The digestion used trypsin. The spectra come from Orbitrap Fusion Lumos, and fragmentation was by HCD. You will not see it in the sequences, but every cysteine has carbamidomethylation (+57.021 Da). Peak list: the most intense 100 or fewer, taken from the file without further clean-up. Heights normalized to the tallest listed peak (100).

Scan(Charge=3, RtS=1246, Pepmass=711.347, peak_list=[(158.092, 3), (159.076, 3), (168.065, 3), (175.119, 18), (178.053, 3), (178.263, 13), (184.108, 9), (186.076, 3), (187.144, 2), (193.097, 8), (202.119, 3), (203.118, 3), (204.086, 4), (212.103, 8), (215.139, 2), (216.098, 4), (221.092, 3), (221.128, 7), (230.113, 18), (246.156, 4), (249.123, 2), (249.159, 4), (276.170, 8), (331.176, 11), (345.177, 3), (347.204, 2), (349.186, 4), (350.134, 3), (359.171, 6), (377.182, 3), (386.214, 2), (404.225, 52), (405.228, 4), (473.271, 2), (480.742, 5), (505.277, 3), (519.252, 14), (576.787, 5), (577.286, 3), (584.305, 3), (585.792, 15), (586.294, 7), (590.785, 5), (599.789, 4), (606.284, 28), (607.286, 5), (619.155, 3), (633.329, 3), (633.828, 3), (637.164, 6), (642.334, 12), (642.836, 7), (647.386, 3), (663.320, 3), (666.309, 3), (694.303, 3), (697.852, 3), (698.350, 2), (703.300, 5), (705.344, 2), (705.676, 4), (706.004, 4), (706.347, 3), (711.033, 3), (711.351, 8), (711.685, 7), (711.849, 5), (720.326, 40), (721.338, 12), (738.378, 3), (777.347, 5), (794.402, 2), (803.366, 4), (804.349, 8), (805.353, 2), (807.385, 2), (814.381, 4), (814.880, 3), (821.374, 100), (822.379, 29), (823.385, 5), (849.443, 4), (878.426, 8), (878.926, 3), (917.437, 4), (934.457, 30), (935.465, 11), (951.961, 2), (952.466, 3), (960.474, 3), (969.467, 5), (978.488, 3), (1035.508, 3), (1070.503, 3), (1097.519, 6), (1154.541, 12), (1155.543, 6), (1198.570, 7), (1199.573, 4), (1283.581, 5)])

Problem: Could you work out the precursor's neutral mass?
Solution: Computed: 2131.019 Da. Method: (m/z − 1.00728) × 3.

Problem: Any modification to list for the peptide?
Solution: Negative.

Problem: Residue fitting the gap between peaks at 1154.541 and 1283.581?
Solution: Observed 129.040, residue mass 129.043, matched to glutamate (E).

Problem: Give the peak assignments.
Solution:
ion	m/z
y1	175.12
y2	246.16
y3	347.20
y4	404.23
y5	519.25
y6	606.28
y7	720.33
y8	821.37
y9	934.46
y10	1097.52
y11	1154.54
y12	1283.58
y15 2+	814.38
y16 2+	878.43
y17 2+	951.96
b3	230.11
b4	377.18
b5	505.28
b8	849.44
b9	978.49
b10	1035.51
b11	1198.57
b11 2+	599.79
b15 2+	807.39
y1-NH3	158.09
y4-H2O	386.21
y7-NH3	703.30
y8-H2O	803.37
y8-NH3	804.35
y9-NH3	917.44
b3-H2O	212.10
b4-H2O	359.17
b9-H2O	960.47
b9-H2O 2+	480.74
b11-H2O 2+	590.79
b13-H2O 2+	697.85
a3	202.12
a4	349.19
p-H2O 3+	705.34
p-NH3 3+	705.68
int. GT	159.08
int. IT-CO	187.14
int. GY-CO	193.10
int. IT	215.14
int. TN	216.10
int. GY	221.09
int. TF-CO	221.13
int. TF	249.12
int. FK	276.17
int. KTD	345.18
int. EGY	350.13
int. KTDK	473.27
y4 isotope	405.23
y6 isotope	607.29
b13-H2O 2+ isotope	698.35
y8-NH3 isotope	805.35
y15 2+ isotope	814.88
y8 isotope	822.38
y8 2nd isotope	823.39
y16 2+ isotope	878.93
y9 isotope	935.47
y17 2+ isotope	952.47
y11 isotope	1155.54
b11 isotope	1199.57

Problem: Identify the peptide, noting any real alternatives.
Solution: AGTFKTDKEGYITNSDGTAR, firm

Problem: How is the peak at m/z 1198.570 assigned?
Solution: m/z 1198.570 = b11; the first 11 residues (AGTFKTDKEGY), charge 1+.

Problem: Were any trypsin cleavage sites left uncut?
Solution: 2: after K5 and K8.